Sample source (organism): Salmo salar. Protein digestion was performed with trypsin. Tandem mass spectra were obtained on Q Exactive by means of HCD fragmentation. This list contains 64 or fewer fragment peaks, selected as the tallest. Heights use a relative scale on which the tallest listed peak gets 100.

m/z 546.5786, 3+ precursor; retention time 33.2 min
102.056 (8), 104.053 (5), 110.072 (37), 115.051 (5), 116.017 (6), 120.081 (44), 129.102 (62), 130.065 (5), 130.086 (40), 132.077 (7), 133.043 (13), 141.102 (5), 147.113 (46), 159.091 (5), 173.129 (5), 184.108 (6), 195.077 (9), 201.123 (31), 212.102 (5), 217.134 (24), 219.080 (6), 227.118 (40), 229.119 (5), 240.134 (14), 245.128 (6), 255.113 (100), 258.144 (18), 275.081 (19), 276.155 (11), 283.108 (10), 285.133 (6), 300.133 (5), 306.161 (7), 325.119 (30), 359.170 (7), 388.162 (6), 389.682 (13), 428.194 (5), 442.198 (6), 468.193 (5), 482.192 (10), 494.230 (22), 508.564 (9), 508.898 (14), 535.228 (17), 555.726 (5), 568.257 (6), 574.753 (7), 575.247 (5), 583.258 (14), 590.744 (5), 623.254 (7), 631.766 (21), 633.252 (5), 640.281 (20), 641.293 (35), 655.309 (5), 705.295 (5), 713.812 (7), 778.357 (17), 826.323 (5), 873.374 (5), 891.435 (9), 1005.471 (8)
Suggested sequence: NPFNC[Carbamidomethyl]NLHFSMEK (confident)
Modified residues: carbamidomethylation on C5; Monoisotopic mass: 1636.7126 Da; Mass error: +0.8 ppm; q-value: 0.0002; From protein: Alpha-2-macroglobulin (LOC106580937, A0ABM3DLD8); Species: Salmo salar; Neutral mass: 1636.714 Da
Peak labels:
- 129.102: y1-H2O
- 147.113: y1
- 120.081: immonium F
- 130.086: y1-NH3
- 110.072: immonium H
- 641.293: y5
- 217.134: int. PF-CO
- 494.230: y4
- 631.766: y10-NH3++
- 640.281: y10++
- 275.081: int. NC[Carbamidomethyl]
- 258.144: y2-H2O
- 778.357: y6
- 583.258: y9++
- 508.898: y12+++ M+1
- 389.682: y6++
- 133.043: immonium C(cam)
- 276.155: y2
- 891.435: y7
- 195.077: b2-NH3
- 508.564: y12+++
- 102.056: immonium E
- 1005.471: y8
- 574.753: y9-NH3++
- 359.170: b3
- 713.812: y11++
- 184.108: a2
- 388.162: int. C[Carbamidomethyl]NL
- 219.080: int. SM
- 285.133: int. HF
- 245.128: int. PF
- 633.252: b5
- 212.102: b2
- 705.295: y11-NH3++
- 104.053: immonium M